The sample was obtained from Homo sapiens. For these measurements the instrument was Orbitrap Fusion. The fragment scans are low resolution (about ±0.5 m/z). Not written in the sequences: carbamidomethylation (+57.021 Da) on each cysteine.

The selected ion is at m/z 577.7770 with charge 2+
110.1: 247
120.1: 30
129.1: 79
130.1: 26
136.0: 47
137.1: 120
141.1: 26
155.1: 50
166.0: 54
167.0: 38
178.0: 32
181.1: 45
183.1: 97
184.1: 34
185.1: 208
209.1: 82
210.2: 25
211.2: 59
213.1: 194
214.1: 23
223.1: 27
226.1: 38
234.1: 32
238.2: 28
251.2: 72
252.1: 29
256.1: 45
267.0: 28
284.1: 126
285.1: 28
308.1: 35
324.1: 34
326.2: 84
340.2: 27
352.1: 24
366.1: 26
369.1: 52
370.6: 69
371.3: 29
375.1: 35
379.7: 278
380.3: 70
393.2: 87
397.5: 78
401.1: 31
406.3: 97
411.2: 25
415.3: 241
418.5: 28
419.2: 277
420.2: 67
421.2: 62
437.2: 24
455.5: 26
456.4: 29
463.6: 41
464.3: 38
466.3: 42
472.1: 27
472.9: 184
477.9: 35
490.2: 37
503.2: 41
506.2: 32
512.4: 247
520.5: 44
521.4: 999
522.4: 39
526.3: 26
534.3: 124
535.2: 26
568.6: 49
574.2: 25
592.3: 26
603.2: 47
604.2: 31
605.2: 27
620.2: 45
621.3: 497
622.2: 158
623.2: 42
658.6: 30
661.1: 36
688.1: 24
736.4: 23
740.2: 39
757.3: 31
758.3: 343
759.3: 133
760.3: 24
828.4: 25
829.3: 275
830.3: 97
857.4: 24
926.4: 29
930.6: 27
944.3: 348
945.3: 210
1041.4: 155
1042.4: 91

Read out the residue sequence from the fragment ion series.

For precursor m/z 577.7770 and charge 2+: neutral mass 1153.539 Da.

y series, read from the C-terminus, starting from water plus a proton (19.018):
y? 185.1: +166.1 = a gap that this step does not resolve
y? 256.1: +71.0 = A
y? 419.2: +163.1 = Y
y? 621.3: +202.1 = a gap that may be A + M, or D + S, or T + T (this step gives no order)
y? 758.3: +137.0 = H
y? 829.3: +71.0 = A
y? 944.3: +115.0 = D
y? 1041.4: +97.1 = P
Subtracting the last y ion from MH+: 113.1 = L/I

b ions, from the N-terminus, starting at a proton (1.007):
b2 211.2: +210.2 = a gap that may be L/I + P (this step gives no order)
b3 326.2: +115.0 = D
b? 736.4: +410.2 = a gap that this step does not resolve
Last b ion to whole peptide (MH+, less water): 400.1 = a gap that this step does not resolve

These singly charged ions give only part of the sequence: LPDAH[202.1]YA[166.1]. I and L are not distinguished.

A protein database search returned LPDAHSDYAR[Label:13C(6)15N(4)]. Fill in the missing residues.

202.1 = SD (calculated 202.059)
166.1 = R[Label:13C(6)15N(4)] (calculated 166.109)
Its calculated mass is 1153.539 Da, and the precursor gives 1153.539.

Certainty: 0.99
Peak assignments: 110.1 is immonium H; 136.0 is immonium Y; 183.1 is a2; 185.1 is y1; 211.2 is b2; 238.2 is y2-H2O; 256.1 is y2; 308.1 is b3-H2O; 326.2 is b3; 379.7 is y6^2; 406.3 is y7-H2O^2; 415.3 is y7^2; 419.2 is y3; 420.2 is y3 iso1; 472.9 is y8^2; 512.4 is y9-H2O^2; 521.4 is y9^2; 534.3 is b5 or y4; 621.3 is y5; 622.2 is y5 iso1; 736.4 is b7; 758.3 is y6; 759.3 is y6 iso1; 829.3 is y7; 830.3 is y7 iso1; 926.4 is y8-H2O; 944.3 is y8; 945.3 is y8 iso1; 1041.4 is y9; 1042.4 is y9 iso1